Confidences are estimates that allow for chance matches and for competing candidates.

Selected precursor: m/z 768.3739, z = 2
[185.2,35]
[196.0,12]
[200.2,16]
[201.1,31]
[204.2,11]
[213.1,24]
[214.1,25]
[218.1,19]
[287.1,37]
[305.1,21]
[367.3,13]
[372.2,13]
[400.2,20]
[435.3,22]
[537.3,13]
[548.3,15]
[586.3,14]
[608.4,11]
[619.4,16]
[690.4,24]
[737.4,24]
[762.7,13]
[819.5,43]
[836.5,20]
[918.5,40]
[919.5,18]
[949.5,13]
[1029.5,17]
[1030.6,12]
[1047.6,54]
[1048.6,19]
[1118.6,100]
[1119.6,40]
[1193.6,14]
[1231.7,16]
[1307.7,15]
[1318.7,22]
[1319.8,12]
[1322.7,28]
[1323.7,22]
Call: GC[+57.0215]SIAEVEAALSSNK (almost certain, 99%)
Elemental formula: C62H106N18O25S | Precursor mass error: +2.3 ppm | Backbone bonds with an ion: 10 of 14 | Protein: Multifunctional fusion protein (rpo1C, A9A460) | Location: 1048-1062 | Organism: Nitrosopumilus maritimus
Matched peaks: 200.2 = b2-H2O, 218.1 = b2, 287.1 = b3-H2O, 305.1 = b3, 400.2 = b4-H2O, 435.3 = y4, 548.3 = y5, 619.4 = y6, 690.4 = y7, 819.5 = y8, 918.5 = y9, 919.5 = y9 isotope, 1029.5 = y10-H2O, 1047.6 = y10, 1048.6 = y10 isotope, 1118.6 = y11, 1119.6 = y11 isotope, 1231.7 = y12, 1318.7 = y13, 1319.8 = y13 isotope

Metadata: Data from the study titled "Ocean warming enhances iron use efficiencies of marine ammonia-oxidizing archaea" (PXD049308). The origin of the sample is Nitrosopumilus maritimus SCM1. Sample conditions: strain: SCM1; material: whole cells; medium: trace metal clean medium with 1 mM ammonia. Enzymatic digestion was performed using trypsin. Analysis was carried out on Orbitrap Fusion. MS2 resolution: low (0.5 m/z tolerance).